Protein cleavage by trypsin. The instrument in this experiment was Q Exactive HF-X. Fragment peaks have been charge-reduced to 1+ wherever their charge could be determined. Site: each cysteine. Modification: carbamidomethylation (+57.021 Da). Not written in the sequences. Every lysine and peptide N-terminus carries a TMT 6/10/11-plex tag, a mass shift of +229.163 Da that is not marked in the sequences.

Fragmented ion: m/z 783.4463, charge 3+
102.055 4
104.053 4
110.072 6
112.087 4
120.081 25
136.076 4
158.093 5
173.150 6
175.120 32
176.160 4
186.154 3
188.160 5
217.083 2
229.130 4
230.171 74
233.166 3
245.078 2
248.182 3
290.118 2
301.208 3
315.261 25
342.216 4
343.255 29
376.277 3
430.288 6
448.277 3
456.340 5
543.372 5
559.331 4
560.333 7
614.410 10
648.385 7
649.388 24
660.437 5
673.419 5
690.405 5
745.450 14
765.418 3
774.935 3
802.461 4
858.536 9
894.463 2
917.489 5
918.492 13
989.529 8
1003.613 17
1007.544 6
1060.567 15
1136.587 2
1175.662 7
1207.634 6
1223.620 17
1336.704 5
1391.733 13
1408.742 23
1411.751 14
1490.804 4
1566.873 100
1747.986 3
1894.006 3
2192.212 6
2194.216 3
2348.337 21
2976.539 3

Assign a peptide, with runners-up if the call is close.
LLSAMLVSEGDLTEQKR, high

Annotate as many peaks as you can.
102.055: imm E; 104.053: imm M; 112.087: imm R-NH3; 158.093: y1-NH3; 175.120: y1; 230.171: tag ion; 290.118: int(SAM); 315.261: a1; 343.255: b1; 456.340: b2; 543.372: b3; 614.410: b4; 660.437: y3; 745.450: b5; 858.536: b6; 1003.613: y6; 1175.662: y8; 1391.733: y10; 1490.804: y11; 2348.337: precursor

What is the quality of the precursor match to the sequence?
Calculated m/z: 783.4468; error: -0.7 ppm.

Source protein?
Sister chromatid cohesion protein PDS5 homolog A (PDS5A, Q29RF7), residues 863 to 879.

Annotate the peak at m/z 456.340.
m/z 456.340: b2, the first 2 residues (LL), charge 1+.

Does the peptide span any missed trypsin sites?
Missed sites: 1, after K16.